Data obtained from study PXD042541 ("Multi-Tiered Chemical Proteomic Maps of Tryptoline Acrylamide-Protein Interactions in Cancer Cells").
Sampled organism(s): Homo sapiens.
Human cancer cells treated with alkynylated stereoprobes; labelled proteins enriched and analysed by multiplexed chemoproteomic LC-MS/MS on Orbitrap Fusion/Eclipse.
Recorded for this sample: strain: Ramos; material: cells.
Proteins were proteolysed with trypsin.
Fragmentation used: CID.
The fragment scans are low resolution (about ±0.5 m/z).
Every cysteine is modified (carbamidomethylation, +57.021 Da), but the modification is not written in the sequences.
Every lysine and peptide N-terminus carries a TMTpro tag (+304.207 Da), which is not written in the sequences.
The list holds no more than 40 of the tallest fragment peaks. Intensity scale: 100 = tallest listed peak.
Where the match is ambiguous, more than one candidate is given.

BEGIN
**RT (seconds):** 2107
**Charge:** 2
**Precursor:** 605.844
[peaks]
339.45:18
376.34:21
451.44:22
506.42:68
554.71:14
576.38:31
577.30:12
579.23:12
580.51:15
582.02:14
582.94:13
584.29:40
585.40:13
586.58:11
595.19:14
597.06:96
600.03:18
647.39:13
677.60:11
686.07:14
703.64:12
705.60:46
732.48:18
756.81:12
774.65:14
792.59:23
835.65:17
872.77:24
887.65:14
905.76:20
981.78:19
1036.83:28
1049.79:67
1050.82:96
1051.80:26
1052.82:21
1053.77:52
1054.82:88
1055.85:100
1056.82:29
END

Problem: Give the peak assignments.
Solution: 506.42 -> y4, 835.65 -> y7, 376.34 -> b1, 576.38 -> b3, 705.60 -> b4, 792.59 -> b5, 905.76 -> b6, 1036.83 -> b7, 774.65 -> b5-H2O, 887.65 -> b6-H2O, 597.06 -> precursor-H2O^2+, 577.30 -> b3 iso1

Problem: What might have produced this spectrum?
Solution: ATVESIMR [confident]